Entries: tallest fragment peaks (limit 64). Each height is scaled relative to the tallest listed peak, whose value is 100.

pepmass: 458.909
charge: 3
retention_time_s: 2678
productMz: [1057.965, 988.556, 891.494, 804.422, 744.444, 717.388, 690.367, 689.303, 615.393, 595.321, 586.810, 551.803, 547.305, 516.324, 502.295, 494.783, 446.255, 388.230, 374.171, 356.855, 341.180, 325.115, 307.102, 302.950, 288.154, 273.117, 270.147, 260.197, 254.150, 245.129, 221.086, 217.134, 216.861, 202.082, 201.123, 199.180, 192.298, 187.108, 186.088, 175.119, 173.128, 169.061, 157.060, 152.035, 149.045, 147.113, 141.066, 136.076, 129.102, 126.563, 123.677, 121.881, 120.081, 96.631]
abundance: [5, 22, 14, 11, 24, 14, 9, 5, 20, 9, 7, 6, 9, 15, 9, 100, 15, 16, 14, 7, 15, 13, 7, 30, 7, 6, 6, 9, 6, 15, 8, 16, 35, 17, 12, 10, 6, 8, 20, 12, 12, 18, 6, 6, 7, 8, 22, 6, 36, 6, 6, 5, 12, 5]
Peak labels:
y1: 175.119
y3: 388.230
y4: 516.324
y5: 615.393
y6: 744.444
y7(2+): 446.255
y8: 988.556
y8(2+): 494.783
y9(2+): 551.803
y10(2+): 595.321
b2: 186.088
b3: 273.117
y10-NH3(2+): 586.810
b2-NH3: 169.061
internal NS: 202.082
internal PF-CO: 217.134
internal PF: 245.129
internal PFE: 374.171
imm. F: 120.081
Best candidate: ANSNPFEVKVNR
P(correct): 0.99
Not ruled out: -
Molecular formula: C59H95N19O19
Order not fixed by the main ion series: A1-N2, V10-N11

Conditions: The sample material stems from Homo sapiens. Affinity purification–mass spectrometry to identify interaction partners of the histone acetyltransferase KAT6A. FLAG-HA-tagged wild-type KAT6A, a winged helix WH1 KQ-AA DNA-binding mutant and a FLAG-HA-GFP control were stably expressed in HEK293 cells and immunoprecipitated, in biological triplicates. Sample conditions: strain: HEK293; material: cells; extract: FLAG immunoprecipitation. The protease here was trypsin. Fragment spectra were generated by HCD and measured on Q Exactive HF.